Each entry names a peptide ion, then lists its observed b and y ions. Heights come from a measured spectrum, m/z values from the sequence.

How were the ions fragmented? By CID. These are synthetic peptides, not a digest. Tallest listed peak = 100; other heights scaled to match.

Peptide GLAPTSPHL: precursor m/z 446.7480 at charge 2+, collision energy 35
> 171.113: 20 [b2]
> 242.150: 35 [b3]
> 269.161: 1 [y2]
> 326.177: 100 [y6^2+]
> 339.203: 46 [b4]
> 361.695: 71 [y7^2+]
> 366.214: 2 [y3]
> 453.246: 1 [y4]
> 527.282: 1 [b6]
> 554.293: 3 [y5]
> 651.346: 83 [y6]
> 722.383: 17 [y7]

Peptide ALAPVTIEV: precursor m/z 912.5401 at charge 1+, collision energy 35
> 353.218: 1 [b4]
> 452.287: 31 [b5]
> 461.261: 4 [y4]
> 553.334: 18 [b6]
> 657.382: 100 [y6]
> 666.419: 82 [b7]
> 728.419: 24 [y7]
> 795.461: 59 [b8]

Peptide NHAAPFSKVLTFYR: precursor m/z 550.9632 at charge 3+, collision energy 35
> 252.109: 17 [b2]
> 323.146: 6 [b3]
> 338.182: 3 [y2]
> 394.183: 8 [b4]
> 399.729: 1 [y6^2+]
> 427.219: 3 [b8^2+]
> 463.777: 6 [y7^2+]
> 476.754: 17 [b9^2+]
> 485.251: 6 [y3]
> 507.293: 5 [y8^2+]
> 533.296: 27 [b10^2+]
> 583.819: 2 [b11^2+]
> 586.298: 23 [y4]
> 629.353: 20 [y10^2+]
> 638.305: 5 [b6]
> 657.354: 1 [b12^2+]
> 664.872: 23 [y11^2+]
> 699.382: 34 [y5]
> 700.390: 100 [y12^2+]
> 725.337: 8 [b7]
> 768.920: 1 [y13^2+]
> 798.451: 19 [y6]
> 853.432: 7 [b8]

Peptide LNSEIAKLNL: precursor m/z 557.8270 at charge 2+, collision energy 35
> 228.134: 57 [b2]
> 246.145: 17 [y2]
> 279.684: 2 [y5^2+]
> 315.166: 15 [b3]
> 359.229: 21 [y3]
> 400.747: 4 [y7^2+]
> 435.258: 23 [b8^2+]
> 444.209: 40 [b4]
> 487.324: 47 [y4]
> 492.280: 45 [b9^2+]
> 501.285: 17 [y9^2+]
> 628.330: 26 [b6]
> 671.445: 70 [y6]
> 756.425: 23 [b7]
> 800.488: 26 [y7]
> 869.509: 55 [b8]
> 887.520: 100 [y8]
> 983.552: 9 [b9]
> 1001.563: 8 [y9]

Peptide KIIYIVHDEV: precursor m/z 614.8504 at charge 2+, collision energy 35
> 242.186: 8 [b2]
> 247.129: 3 [y2]
> 316.213: 2 [b5^2+]
> 355.270: 20 [b3]
> 356.187: 7 [y6^2+]
> 362.156: 3 [y3]
> 365.747: 15 [b6^2+]
> 434.276: 12 [b7^2+]
> 491.790: 15 [b8^2+]
> 494.261: 3 [y8^2+]
> 499.215: 37 [y4]
> 518.334: 20 [b4]
> 550.803: 8 [y9^2+]
> 556.311: 100 [b9^2+]
> 598.283: 63 [y5]
> 631.418: 19 [b5]
> 711.367: 12 [y6]
> 730.486: 20 [b6]
> 867.545: 10 [b7]
> 874.430: 24 [y7]
> 982.572: 8 [b8]
> 987.515: 47 [y8]
> 1100.599: 19 [y9]
> 1111.615: 3 [b9]

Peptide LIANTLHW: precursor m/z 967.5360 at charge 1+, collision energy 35
> 342.156: 34 [y2]
> 412.255: 1 [b4]
> 455.240: 7 [y3]
> 513.303: 7 [b5]
> 556.288: 7 [y4]
> 626.387: 8 [b6]
> 670.331: 9 [y5]
> 741.368: 25 [y6]
> 763.446: 100 [b7]
> 854.452: 2 [y7]